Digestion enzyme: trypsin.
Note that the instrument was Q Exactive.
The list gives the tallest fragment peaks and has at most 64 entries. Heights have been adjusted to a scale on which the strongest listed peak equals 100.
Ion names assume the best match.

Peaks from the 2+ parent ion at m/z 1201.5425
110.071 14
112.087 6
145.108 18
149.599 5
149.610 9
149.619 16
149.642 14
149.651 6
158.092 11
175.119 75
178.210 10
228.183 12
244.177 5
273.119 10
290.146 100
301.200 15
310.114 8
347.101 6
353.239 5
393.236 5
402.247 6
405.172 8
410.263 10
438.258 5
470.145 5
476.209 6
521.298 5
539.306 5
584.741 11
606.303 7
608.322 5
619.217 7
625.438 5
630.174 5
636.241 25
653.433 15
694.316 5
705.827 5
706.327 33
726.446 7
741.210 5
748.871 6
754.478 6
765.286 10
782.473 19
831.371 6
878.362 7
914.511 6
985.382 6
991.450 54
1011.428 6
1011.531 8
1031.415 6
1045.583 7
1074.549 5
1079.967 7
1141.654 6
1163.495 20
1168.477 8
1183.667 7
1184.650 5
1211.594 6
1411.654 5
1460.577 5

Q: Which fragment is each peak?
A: y1 = 175.119; y2 = 290.146; y3 = 405.172; y4 = 476.209; y5 = 636.241; y6 = 765.286; y7 = 878.362; y8 = 991.450; y10 = 1163.495; y12 = 1460.577; y15^2 = 1011.428; y16^2 = 1079.967; b1 = 244.177; b3 = 653.433; b4 = 782.473; b9 = 1411.654; b9^2 = 706.327; y1-NH3 = 158.092; y2-NH3 = 273.119; y5-NH3 = 619.217; a2 = 353.239; a3 = 625.438; a4 = 754.478; internal HGD = 310.114; internal C[Carbamidomethyl]AD = 347.101; internal K[iTRAQ4plex]E = 402.247; internal HK[iTRAQ4plex] = 410.263; internal C[Carbamidomethyl]HGD = 470.145; internal HK[iTRAQ4plex]E-H2O = 521.298; internal HK[iTRAQ4plex]E = 539.306; imm(H) = 110.071; imm(R-NH3) = 112.087; tag ion = 145.108

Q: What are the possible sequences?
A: [iTRAQ4plex]-VHK[iTRAQ4plex]EC[Carbamidomethyl]C[Carbamidomethyl]HGDLLEC[Carbamidomethyl]ADDR
Posterior probability: 0.99
Runners-up: none

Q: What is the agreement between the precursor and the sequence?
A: The theoretical value, m/z 1201.5481, yields a relative error of -4.7 ppm.

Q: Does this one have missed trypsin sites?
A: 1, located after K3.

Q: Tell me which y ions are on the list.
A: y1, y2, y3, y4, y5, y6, y7, y8, y10, y12, y15 and y16.

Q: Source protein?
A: Albumin (ALB, P02769, Bos taurus), residues 264 to 280.